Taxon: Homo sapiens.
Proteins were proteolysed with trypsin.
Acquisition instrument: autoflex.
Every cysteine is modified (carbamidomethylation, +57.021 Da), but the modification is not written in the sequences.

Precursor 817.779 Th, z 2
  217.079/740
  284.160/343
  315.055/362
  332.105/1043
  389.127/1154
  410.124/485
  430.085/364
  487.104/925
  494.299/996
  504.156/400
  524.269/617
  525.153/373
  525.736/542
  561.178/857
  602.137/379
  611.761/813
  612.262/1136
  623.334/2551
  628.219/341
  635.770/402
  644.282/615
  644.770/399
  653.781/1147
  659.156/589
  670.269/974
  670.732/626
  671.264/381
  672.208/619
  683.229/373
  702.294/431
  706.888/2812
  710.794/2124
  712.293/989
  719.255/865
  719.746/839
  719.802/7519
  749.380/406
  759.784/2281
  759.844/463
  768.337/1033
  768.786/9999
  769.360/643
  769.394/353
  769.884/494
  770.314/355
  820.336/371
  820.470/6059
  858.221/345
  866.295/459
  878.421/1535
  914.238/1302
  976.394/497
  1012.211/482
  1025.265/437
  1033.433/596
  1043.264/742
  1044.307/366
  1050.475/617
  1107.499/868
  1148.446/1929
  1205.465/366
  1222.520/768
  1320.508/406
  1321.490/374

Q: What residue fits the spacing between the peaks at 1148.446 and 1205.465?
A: Observed difference: 57.019. Matching residue: glycine (G). Residue mass: 57.021.

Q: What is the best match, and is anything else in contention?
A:
1. VPSPLEGS(ph)EGDGDT(ph)D (very high, 99%)

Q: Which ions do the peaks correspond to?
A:
217.079,y2-H3PO4
284.160,b3
315.055,y2
332.105,y3-H3PO4
389.127,y4-H3PO4
430.085,y3
487.104,y4
494.299,b5
504.156,y5-H3PO4
524.269,internal PSPLE
561.178,y6-H3PO4
602.137,y5
623.334,b6
659.156,y6
749.380,b8-H3PO4
768.786,precursor-H3PO4++
878.421,b9-H3PO4
914.238,y9-H3PO4
976.394,b9
1012.211,y9
1033.433,b10
1043.264,y10-H3PO4
1050.475,b11-H3PO4
1107.499,b12-H3PO4
1148.446,b11
1205.465,b12
1222.520,b13-H3PO4
1320.508,b13